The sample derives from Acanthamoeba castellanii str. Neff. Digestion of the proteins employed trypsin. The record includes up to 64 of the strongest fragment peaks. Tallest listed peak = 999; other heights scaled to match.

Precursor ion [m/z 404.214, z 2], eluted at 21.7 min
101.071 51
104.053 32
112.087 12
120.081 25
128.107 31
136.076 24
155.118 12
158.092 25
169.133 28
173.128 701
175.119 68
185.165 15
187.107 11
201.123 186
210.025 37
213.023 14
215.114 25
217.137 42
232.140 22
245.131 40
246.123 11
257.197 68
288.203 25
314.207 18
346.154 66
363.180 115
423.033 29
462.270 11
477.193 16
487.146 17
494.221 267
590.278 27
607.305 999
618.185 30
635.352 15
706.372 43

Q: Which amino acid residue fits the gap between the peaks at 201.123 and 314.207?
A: Gap 113.084: leucine or isoleucine (L/I), residue mass 113.084.

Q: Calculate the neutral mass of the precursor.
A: Take the m/z, subtract 1.00728, multiply what remains by 2, and you get 806.413 Da.

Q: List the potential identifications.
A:
* TVLMMGR | 99%

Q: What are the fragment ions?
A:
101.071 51 ?
104.053 32 imm(M)
112.087 12 imm(R-NH3)
120.081 25 ?
128.107 31 ?
136.076 24 ?
155.118 12 ?
158.092 25 y1-NH3
169.133 28 ?
173.128 701 a2
175.119 68 y1
185.165 15 ?
187.107 11 ?
201.123 186 b2
210.025 37 ?
213.023 14 ?
215.114 25 y2-NH3
217.137 42 int. LM-CO
232.140 22 y2
245.131 40 int. LM
246.123 11 ?
257.197 68 ?
288.203 25 ?
314.207 18 b3
346.154 66 y3-NH3
363.180 115 y3
423.033 29 ?
462.270 11 ?
477.193 16 y4-NH3
487.146 17 ?
494.221 267 y4
590.278 27 y5-NH3
607.305 999 y5
618.185 30 ?
635.352 15 ?
706.372 43 y6

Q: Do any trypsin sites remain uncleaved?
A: No site was missed.

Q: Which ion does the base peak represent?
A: m/z 607.305 = y5; the last 5 residues (LMMGR), charge 1+.